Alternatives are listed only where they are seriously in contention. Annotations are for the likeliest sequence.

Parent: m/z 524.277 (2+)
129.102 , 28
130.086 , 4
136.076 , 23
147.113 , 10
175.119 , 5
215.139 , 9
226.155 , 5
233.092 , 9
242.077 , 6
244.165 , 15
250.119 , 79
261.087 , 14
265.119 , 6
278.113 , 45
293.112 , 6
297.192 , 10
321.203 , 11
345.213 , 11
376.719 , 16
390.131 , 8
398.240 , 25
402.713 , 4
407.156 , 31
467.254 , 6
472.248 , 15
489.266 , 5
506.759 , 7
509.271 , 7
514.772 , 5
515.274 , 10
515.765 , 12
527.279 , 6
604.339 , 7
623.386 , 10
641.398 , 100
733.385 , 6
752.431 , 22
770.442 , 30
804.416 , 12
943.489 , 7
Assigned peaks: 147.113 is y1 +K, 244.165 is y2 +P, 345.213 is y3 +T, 641.398 is y6 +PAK, 321.203 is y6 2+, 770.442 is y7 +E, 467.254 is y8 2+ +Y, 278.113 is b2 +NY, 407.156 is b3 +E, 129.102 is y1-H2O, 130.086 is y1-NH3, 226.155 is y2-H2O, 623.386 is y6-H2O, 752.431 is y7-H2O, 376.719 is y7-H2O 2+, 261.087 is b2-NH3, 390.131 is b3-NH3, 250.119 is a2, 515.274 is parent-H2O 2+, 515.765 is parent-NH3 2+, 265.119 is int. YE-CO, 293.112 is int. YE, 297.192 is int. PAK, 398.240 is int. PAKT, 136.076 is imm Y
Assignment: NYEPAKTPK (high)
Chemical formula: C47H74N12O15; Monoisotopic mass: 1046.5397 Da; Share of listed intensity explained: 83%; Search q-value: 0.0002; Residues whose order the peaks leave open: P4-K6

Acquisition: Proteolysis was carried out with trypsin. Fragmented by HCD.